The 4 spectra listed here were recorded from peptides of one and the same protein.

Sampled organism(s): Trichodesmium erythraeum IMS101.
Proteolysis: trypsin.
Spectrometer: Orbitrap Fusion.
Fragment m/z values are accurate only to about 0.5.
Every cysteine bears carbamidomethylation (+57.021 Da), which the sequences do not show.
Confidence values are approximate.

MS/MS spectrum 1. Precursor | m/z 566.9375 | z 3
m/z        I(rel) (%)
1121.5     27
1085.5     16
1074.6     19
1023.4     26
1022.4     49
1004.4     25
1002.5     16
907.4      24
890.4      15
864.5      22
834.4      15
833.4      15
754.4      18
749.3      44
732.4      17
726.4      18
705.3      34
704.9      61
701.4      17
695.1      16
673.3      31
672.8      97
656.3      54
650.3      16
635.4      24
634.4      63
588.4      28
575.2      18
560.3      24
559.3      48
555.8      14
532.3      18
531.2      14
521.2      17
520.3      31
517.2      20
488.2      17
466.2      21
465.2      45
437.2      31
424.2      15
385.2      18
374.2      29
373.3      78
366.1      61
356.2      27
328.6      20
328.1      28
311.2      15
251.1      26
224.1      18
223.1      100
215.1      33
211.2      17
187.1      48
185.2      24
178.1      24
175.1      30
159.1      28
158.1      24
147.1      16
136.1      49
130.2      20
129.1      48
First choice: SYDVIVDGTDNFPTR [0.99]
Peak assignments:
136.1 immonium Y
158.1 y1-NH3
175.1 y1
187.1 y3++
223.1 a2
251.1 b2
356.2 y3-NH3
366.1 b3
373.3 y3
465.2 b4
520.3 y4
634.4 y5
635.4 y5 isotope
749.3 y6
833.4 y7-NH3
890.4 y8-NH3
907.4 y8
1004.4 y9-H2O
1022.4 y9
1023.4 y9 isotope
1121.5 y10

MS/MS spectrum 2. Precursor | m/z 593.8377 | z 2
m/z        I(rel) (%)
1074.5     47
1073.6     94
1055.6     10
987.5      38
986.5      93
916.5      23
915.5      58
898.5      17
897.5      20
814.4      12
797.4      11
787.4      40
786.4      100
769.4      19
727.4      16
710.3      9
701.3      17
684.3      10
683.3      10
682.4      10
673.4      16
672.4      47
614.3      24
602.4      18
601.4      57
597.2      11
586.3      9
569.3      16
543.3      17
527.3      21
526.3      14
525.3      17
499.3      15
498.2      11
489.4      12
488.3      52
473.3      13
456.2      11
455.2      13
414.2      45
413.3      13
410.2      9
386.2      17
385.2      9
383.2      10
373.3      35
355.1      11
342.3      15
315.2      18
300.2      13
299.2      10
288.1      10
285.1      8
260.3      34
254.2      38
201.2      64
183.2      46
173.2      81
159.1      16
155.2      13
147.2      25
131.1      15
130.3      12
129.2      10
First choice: LSAENALDILK [0.99]
Peak assignments:
129.2 y1-H2O
147.2 y1
173.2 a2
183.2 b2-H2O
201.2 b2
254.2 b3-H2O
260.3 y2
373.3 y3
383.2 b4-H2O
488.3 y4
489.4 y4 isotope
498.2 b5-NH3
569.3 b6-NH3
586.3 b6
601.4 y5
602.4 y5 isotope
672.4 y6
673.4 y6 isotope
682.4 b7-NH3
769.4 y7-NH3
786.4 y7
787.4 y7 isotope
797.4 b8-NH3
814.4 b8
897.5 y8-H2O
915.5 y8
916.5 y8 isotope
986.5 y9
987.5 y9 isotope
1055.6 y10-H2O
1073.6 y10
1074.5 y10 isotope

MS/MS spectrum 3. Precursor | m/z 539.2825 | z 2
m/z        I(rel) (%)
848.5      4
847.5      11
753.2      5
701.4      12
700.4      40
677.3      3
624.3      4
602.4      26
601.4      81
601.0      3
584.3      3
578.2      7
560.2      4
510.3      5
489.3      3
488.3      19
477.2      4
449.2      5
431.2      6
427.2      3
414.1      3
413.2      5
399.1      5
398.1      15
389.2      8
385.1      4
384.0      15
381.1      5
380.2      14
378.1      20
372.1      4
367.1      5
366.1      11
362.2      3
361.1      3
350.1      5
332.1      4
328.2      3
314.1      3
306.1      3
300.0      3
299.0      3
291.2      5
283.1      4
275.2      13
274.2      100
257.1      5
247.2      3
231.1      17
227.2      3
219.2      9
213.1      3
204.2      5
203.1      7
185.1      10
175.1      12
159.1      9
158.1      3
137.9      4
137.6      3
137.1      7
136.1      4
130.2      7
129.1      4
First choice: DDFVLVDVR [0.99]
Peak assignments:
158.1 y1-NH3
175.1 y1
203.1 a2
213.1 b2-H2O
231.1 b2
257.1 y2-NH3
274.2 y2
350.1 a3
378.1 b3
389.2 y3
449.2 a4
477.2 b4
488.3 y4
489.3 y4 isotope
584.3 y5-NH3
601.4 y5
602.4 y5 isotope
700.4 y6
701.4 y6 isotope
847.5 y7
848.5 y7 isotope

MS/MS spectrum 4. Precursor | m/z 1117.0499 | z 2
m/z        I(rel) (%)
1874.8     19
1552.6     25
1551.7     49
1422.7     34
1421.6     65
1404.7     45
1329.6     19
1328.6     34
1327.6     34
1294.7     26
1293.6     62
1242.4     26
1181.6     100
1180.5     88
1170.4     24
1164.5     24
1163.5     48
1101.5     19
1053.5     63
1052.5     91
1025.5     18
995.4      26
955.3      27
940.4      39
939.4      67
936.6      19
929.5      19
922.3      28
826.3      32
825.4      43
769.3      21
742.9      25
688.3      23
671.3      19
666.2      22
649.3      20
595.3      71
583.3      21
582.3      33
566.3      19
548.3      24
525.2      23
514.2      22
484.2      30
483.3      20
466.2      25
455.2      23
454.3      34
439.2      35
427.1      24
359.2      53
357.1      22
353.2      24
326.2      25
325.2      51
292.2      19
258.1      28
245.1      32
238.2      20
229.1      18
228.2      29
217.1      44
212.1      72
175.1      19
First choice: MLNPNLEQIQLNTEEYQR [0.99]
Peak assignments:
175.1 y1
217.1 a2
245.1 b2
359.2 b3
439.2 b4-NH3
466.2 y3
595.3 y4
666.2 b6-NH3
825.4 y6
922.3 y7-NH3 or b8-H2O
939.4 y7
995.4 y16++
1025.5 a9
1052.5 y8
1163.5 b10-H2O or y9-NH3
1180.5 y9
1181.6 b10
1293.6 y10
1294.7 b11
1404.7 y11-NH3
1421.6 y11
1422.7 y11 isotope
1874.8 y15

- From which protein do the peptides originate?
  UBA/THIF-type NAD/FAD binding fold (Tery_1108, Q116V2).

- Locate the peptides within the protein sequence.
  MLNPNLEQIQLNTEEYQR (1-18), LSAENALDILK (117-127), SYDVIVDGTDNFPTR (128-142), DDFVLVDVR (299-307).

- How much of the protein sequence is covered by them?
  The coverage comes to 53 of 391 residues, or 14%.